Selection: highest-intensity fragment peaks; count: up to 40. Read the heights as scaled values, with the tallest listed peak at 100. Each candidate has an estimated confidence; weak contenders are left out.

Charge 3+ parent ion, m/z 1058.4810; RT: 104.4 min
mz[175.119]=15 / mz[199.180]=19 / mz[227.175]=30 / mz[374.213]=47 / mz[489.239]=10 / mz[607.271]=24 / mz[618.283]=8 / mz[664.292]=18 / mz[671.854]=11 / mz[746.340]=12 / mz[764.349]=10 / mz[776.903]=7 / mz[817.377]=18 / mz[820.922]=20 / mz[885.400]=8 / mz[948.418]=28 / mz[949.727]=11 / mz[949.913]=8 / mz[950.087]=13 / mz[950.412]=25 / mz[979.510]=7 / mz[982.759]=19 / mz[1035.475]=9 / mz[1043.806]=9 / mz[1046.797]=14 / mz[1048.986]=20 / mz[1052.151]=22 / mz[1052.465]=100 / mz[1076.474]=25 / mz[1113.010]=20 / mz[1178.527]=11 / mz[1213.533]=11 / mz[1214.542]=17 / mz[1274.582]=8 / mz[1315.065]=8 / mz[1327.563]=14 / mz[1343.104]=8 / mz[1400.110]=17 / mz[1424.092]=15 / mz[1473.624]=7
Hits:
- LLVSMC(+57.02)QGNRDENQSINHQMAQEDAQR selected as M+1 (prob. 90%)
Cleavages seen: 16 of 26; Order not shown by the fragments: S4-M5, C6-D11, N13-Q14, S15-I16, A25-Q26
Fragment annotation:
mz[175.119]=15 y1 / mz[199.180]=19 a2 / mz[227.175]=30 b2 / mz[374.213]=47 y3 / mz[489.239]=10 y4 / mz[607.271]=24 y10(2+) / mz[618.283]=8 y5 / mz[664.292]=18 y11(2+) / mz[671.854]=11 unassigned / mz[746.340]=12 y6 / mz[764.349]=10 y13(2+) / mz[776.903]=7 unassigned / mz[817.377]=18 y7 / mz[820.922]=20 unassigned / mz[885.400]=8 y15(2+) / mz[948.418]=28 y8 / mz[949.727]=11 y24(3+) / mz[949.913]=8 y16(2+) / mz[950.087]=13 unassigned / mz[950.412]=25 y16(2+)+i / mz[979.510]=7 unassigned / mz[982.759]=19 y25(3+) / mz[1035.475]=9 unassigned / mz[1043.806]=9 unassigned / mz[1046.797]=14 unassigned / mz[1048.986]=20 b18(2+) / mz[1052.151]=22 parent-H2O(3+) / mz[1052.465]=100 parent-NH3(3+) / mz[1076.474]=25 y9 / mz[1113.010]=20 b19(2+) / mz[1178.527]=11 b20(2+) / mz[1213.533]=11 y10 / mz[1214.542]=17 y10+i / mz[1274.582]=8 b11 / mz[1315.065]=8 y22(2+) / mz[1327.563]=14 unassigned / mz[1343.104]=8 unassigned / mz[1400.110]=17 b24(2+) / mz[1424.092]=15 y24(2+) / mz[1473.624]=7 y25(2+)

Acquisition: Sample: Homo sapiens. Sample conditions: material: cell line; strain: 59M. Proteolysis: trypsin. Ions fragmented via HCD.